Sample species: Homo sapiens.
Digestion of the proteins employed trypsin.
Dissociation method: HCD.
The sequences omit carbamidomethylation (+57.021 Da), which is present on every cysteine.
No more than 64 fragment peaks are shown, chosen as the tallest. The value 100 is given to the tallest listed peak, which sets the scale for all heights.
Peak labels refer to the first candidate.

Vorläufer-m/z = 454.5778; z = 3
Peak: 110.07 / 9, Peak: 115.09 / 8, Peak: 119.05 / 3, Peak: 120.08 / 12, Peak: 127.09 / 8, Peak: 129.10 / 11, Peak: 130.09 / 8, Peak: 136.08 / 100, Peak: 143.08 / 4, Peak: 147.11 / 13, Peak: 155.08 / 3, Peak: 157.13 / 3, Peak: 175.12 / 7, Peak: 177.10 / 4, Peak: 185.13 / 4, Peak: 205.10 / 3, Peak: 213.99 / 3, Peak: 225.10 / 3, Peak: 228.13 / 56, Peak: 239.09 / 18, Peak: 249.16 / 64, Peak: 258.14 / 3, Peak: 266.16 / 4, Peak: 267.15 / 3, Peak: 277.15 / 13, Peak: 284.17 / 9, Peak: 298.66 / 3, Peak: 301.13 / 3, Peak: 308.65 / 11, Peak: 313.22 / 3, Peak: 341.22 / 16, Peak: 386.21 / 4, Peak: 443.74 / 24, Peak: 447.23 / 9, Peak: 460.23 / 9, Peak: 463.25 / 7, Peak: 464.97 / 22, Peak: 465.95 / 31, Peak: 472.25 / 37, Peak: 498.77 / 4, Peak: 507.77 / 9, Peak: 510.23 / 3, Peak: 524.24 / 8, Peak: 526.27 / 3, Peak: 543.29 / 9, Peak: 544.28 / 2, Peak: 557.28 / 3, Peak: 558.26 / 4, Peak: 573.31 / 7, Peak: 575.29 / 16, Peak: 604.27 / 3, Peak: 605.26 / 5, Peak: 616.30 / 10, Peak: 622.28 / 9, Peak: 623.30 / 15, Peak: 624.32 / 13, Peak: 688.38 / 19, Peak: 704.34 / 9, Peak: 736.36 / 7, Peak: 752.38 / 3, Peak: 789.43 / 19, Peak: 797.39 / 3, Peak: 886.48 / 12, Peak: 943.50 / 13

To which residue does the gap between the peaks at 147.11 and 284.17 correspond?
A difference of 137.06 is observed; it matches histidine (H), residue mass 137.06.

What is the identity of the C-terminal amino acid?
It is lysine (K).

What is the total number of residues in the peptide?
Length: 12 residues.

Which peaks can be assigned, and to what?
136.08 = Y immonium; 249.16 = a2; 472.25 = y8++; 443.74 = y7++; 688.38 = y5; 789.43 = y6; 575.29 = y4; 147.11 = y1; 277.15 = b2; 943.50 = y8; 886.48 = y7; 129.10 = y1-H2O; 543.29 = y10++; 447.23 = y3; 284.17 = y2; 507.77 = y9++; 110.07 = H immonium; 127.09 = internal GP-CO; 130.09 = y1-NH3; 115.09 = internal AA-CO; 463.25 = y8-H2O++; 573.31 = b6; 143.08 = internal AA; 498.77 = y9-H2O++; 266.16 = y2-H2O; 558.26 = y4-NH3; 386.21 = y6-H2O++; 185.13 = internal LA; 557.28 = y4-H2O; 301.13 = internal YH; 157.13 = internal LA-CO; 155.08 = internal GP

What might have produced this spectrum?
- YLAAGPTIQYHK (0.99)

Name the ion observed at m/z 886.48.
m/z 886.48 is due to y7, that is, the last 7 residues (PTIQYHK), charge 1+.

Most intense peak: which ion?
m/z 136.08 is assigned as Y immonium, that is, the immonium ion of tyrosine.